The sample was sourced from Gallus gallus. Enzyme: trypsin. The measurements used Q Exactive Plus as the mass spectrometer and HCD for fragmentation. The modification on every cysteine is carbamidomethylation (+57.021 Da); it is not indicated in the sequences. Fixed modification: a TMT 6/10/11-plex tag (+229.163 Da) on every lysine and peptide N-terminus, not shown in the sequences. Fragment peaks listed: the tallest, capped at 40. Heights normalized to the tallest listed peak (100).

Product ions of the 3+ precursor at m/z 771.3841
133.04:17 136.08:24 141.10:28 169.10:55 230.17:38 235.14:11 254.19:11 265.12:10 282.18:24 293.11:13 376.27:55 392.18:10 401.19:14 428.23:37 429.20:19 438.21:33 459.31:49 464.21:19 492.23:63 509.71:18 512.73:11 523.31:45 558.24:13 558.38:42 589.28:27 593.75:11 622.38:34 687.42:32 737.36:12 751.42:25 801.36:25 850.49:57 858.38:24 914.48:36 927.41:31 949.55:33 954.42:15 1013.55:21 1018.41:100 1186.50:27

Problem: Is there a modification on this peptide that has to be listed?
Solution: Yes. Present: oxidation on M1 and oxidation on M15.

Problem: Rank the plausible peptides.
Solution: M(ox)DPPDGCPAIVYEVM(ox)K
ID confidence: confident

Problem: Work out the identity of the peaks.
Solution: imm. C(cam) 133.04 | imm. Y 136.08 | int. PA-CO 141.10 | int. PA 169.10 | intact tag 230.17 | int. YE-CO 265.12 | int. PAI 282.18 | int. YE 293.11 | y1 376.27 | int. VYE 392.18 | b2-CH4SO 428.23 | y2-CH4SO 459.31 | b2 492.23 | y2 523.31 | y3-CH4SO 558.38 | b3 589.28 | y3 622.38 | y4-CH4SO 687.42 | b5-CH4SO 737.36 | y4 751.42 | b5 801.36 | y5-CH4SO 850.49 | b6 858.38 | y5 914.48 | y6-CH4SO 949.55 | b7-CH4SO 954.42 | y6 1013.55 | b7 1018.41 | b9 1186.50

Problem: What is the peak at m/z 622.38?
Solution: That's y3 at m/z 622.38, in other words the last 3 residues (VMK), charge 1+.